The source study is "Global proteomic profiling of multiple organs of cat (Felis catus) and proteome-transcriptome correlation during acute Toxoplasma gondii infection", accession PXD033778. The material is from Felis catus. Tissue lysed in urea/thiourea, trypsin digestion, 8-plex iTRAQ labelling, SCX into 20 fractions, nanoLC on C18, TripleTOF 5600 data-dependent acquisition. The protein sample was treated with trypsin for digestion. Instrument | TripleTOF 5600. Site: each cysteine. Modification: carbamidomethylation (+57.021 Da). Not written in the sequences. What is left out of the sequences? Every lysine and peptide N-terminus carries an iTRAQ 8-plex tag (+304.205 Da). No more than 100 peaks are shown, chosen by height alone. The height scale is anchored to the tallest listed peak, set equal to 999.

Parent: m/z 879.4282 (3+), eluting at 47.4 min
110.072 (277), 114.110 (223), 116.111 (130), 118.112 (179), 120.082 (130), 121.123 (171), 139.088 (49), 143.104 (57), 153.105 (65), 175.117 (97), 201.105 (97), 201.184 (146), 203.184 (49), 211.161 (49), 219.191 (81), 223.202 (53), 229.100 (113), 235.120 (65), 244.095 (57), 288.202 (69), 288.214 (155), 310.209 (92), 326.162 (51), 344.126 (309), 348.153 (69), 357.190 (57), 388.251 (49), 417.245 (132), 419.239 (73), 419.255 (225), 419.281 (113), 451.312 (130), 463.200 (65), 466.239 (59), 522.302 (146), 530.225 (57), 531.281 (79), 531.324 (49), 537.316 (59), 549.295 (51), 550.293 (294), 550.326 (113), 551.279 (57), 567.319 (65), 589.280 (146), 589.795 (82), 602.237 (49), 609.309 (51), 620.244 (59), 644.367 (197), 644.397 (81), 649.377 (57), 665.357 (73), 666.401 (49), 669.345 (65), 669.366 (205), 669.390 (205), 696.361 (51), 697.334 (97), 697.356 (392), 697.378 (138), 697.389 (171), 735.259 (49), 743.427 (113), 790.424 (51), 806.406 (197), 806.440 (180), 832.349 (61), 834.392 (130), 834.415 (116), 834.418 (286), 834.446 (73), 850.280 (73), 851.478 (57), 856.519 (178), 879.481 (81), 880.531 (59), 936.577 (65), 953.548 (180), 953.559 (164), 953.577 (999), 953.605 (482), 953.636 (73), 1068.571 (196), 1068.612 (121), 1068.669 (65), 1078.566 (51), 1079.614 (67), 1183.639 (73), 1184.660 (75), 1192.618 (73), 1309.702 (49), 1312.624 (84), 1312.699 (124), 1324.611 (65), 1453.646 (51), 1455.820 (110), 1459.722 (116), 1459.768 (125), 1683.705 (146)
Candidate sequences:
1. NMFHPMDFEDDPLVLNEIR (0.99)
Monoisotopic mass: 2635.2717 Da
Mass error: -3.4 ppm
Share of listed intensity explained: 50%
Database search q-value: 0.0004
Taxon: Felis catus
Observed mass: 2635.263 Da
Stretches of unproven order: M6-D7
Ion assignments:
ion	m/z
imm(H)	110.072
tag reporter	114.110
tag reporter	116.111
tag reporter	118.112
tag reporter	121.123
y1+	175.117
internal-PM-CO	201.105
internal-PM	229.100
internal-HP	235.120
y2+	288.202
internal-PLV	310.209
internal-PMD	344.126
y3+	417.245
b1+	419.255
b5++	466.239
a2+	522.302
y4+	531.281
b2+	550.293
b7++	589.280
y5+	644.367
a3+	669.366
b3+	697.356
internal-PMDFED	735.259
y6+	743.427
b4+	834.418
y7+	856.519
y8+	953.577
y9+	1068.612
y10+	1183.639
y11+	1312.699
b8+	1324.611
b9+	1453.646
y12+	1459.722
b11+	1683.705